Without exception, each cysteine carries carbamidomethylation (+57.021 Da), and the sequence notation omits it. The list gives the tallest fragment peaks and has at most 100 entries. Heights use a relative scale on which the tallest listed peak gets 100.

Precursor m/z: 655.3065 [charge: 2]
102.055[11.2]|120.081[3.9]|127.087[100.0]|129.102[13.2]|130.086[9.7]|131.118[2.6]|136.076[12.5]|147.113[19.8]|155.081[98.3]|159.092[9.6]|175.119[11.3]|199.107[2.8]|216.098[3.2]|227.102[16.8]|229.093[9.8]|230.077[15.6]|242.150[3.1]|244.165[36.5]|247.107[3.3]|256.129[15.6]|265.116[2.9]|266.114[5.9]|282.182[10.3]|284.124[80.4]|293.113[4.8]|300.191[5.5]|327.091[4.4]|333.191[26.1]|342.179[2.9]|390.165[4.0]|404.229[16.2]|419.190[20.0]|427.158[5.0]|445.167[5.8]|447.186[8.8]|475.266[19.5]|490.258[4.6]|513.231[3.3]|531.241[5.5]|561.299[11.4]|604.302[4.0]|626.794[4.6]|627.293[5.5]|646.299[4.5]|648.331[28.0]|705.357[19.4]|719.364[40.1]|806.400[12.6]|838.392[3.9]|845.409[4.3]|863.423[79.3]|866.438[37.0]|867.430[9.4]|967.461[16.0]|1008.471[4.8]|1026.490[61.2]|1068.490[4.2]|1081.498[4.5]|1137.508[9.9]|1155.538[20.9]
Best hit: GPEYGTTEAAWK (99%)
Formula: C59H84N14O20 | Calculated mass: 1308.5986 Da | Error: -0.1 ppm | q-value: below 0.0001 | Source protein: Protein kinase C and casein kinase substrate in neurons protein 2 (NEZAVI_LOCUS4768, A0A9P0EFV7) | Residues: 72-83 | Precursor neutral mass: 1308.598 Da
What each peak is: immonium E 102.055, a2 127.087, y1-18 129.102, y1-17 130.086, immonium Y 136.076, y1 147.113, b2 155.081, immonium W 159.092, internal PE-28 199.107, internal PE 227.102, a3 256.129, internal EY-28 265.116, b3-18 266.114, b3 284.124, internal EY 293.113, y2 333.191, internal PEY 390.165, y3 404.229, a4 419.190, b4 447.186, y4 475.266, y5 604.302, y11^2+ 626.794, y11^2+ isotope 627.293, parent-18^2+ 646.299, y6 705.357, y7 806.400, y8-18 845.409, y8 863.423, y9-18 1008.471, y9 1026.490, y10-18 1137.508, y10 1155.538
Probably mixed in: DNNTFASASLDR (2+), giving y1 175.119, b2 230.077, b4 445.167, y4 490.258, y5 561.299, y6 648.331, y7 719.364, y8 866.438

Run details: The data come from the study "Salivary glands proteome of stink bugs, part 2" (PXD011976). The sample analysed here came from Nezara viridula. Digestion: trypsin. Acquired on Q Exactive Plus.